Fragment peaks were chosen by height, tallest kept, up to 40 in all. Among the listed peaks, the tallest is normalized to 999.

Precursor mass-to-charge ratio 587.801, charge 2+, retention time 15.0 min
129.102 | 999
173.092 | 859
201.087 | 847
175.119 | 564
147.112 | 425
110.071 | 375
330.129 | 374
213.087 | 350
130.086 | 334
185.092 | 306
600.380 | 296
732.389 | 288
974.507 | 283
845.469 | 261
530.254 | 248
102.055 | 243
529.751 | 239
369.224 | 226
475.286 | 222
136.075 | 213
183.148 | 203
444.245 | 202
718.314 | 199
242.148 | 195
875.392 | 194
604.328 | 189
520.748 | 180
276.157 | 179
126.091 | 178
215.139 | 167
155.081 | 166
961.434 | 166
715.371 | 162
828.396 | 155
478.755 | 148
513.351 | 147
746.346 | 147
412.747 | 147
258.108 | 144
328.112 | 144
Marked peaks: 147.112 -> y_1 | 276.157 -> y_2 | 475.286 -> y_4 | 604.328 -> y_5 | 732.389 -> y_6 | 845.469 -> y_7 | 974.507 -> y_8 | 201.087 -> b_2 | 330.129 -> b_3 | 129.102 -> y_1-H2O | 130.086 -> y_1-NH3 | 478.755 -> y_8-H2O 2+ | 173.092 -> a_2 | 242.148 -> internal LQ | 258.108 -> internal QE | 102.055 -> Imm-E
Peptide call: AEELQEAKEK
Confidence: almost certain, 99%
Other contenders: -
Modifications: none
Formula: C49H83N13O20
Theoretical neutral mass: 1173.5877 Da
Bond coverage: 7 of 9
Observed mass: 1173.587 Da

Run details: Experimental condition: run type: standard. The spectra were recorded with HCD fragmentation. The sample consists of synthetic peptides.